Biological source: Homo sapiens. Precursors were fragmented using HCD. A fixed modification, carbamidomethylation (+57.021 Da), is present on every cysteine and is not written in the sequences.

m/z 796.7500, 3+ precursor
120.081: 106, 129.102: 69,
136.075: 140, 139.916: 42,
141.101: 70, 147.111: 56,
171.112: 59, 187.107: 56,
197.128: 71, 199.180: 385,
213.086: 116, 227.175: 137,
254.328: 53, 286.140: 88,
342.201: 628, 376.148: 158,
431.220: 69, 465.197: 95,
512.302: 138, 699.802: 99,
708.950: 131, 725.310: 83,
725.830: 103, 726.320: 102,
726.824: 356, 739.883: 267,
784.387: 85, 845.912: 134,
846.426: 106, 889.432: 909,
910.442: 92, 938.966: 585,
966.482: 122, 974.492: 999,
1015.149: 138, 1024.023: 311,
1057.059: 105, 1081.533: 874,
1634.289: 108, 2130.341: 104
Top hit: LLDVAVSPDDRFILTADRDEK
How sure: 90%
Other candidates: -
Mods: none
Calculated monoisotopic mass: 2387.2333 Da
Precursor error: -2.1 ppm
Explained intensity: 72%
Bonds covered: 9 of 20
Protein match: tRNA (guanine-N(7)-)-methyltransferase non-catalytic subunit WDR4 (WDR4, P57081)
Residues: 148-168
Taxon: Homo sapiens
Stretches of unproven order: P8-D9, D10-D19
Peak labels:
y1: 147.111
y12^2: 739.883
y14^2: 845.912
y15^2: 889.432
y16^2: 938.966
y17^2: 974.492
y18^2: 1024.023
y19^2: 1081.533
b2: 227.175
b3: 342.201
b5: 512.302
b19^2: 1057.059
y1-H2O: 129.102
a2: 199.180
internal VA: 171.112
internal VS: 187.107
internal PD: 213.086
internal DVA: 286.140
Imm-F: 120.081